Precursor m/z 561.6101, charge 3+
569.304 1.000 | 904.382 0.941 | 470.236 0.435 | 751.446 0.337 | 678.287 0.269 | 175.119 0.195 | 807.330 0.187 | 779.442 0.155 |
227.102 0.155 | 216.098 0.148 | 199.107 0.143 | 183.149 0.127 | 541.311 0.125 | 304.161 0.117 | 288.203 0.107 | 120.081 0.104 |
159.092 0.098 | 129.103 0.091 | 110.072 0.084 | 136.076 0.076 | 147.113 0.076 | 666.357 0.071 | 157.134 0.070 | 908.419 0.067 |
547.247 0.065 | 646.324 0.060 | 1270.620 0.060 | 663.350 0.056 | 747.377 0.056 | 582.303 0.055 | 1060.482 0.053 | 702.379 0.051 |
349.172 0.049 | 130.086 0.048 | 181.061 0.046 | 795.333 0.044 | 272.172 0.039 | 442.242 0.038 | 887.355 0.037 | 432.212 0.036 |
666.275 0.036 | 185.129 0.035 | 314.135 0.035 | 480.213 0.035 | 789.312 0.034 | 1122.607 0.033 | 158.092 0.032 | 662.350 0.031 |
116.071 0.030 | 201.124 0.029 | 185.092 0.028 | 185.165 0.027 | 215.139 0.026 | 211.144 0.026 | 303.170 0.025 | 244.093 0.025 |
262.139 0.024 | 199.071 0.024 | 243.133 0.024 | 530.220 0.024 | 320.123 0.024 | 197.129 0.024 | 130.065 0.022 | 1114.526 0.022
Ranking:
  RSPEVPIPEMNEER - 0.99
Mods: none
Chemical formula: C70H115N21O25S
Precursor mass error: -0.5 ppm
Cleavages seen: 9 of 13
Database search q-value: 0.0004
Source protein: La protein homolog (LOC118273541, A0A2H1VAV5)
Residues: 106-119
Observed mass: 1681.808 Da
Peaks accounted for:
  158.092 y1-17
  175.119 y1
  183.149 int PI-28
  185.092 int SP
  197.129 int VP
  199.107 int PE-28
  211.144 int PI
  216.098 int NE-28
  227.102 int PE
  244.093 int NE
  304.161 y2
  314.135 int SPE
  442.242 a4
  470.236 b4
  530.220 y4-17
  541.311 a5
  547.247 y4
  569.304 b5
  666.357 b6
  678.287 y5
  751.446 a7
  779.442 b7
  789.312 y6-18
  807.330 y6
  887.355 y7-17
  904.382 y7
  1114.526 y9

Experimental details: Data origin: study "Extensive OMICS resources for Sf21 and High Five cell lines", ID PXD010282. Species in the dataset: Spodoptera frugiperda and Trichoplusia ni. Sample details: strain: Sf21; material: cells; extract: tryptic peptides, high pH reversed-phase prefractionated; method: MaxQuant Andromeda peak list, HCD FTMS. Peptides were produced with trypsin as the protease. Where isotope peaks gave a fragment's charge, it was converted to its singly charged m/z.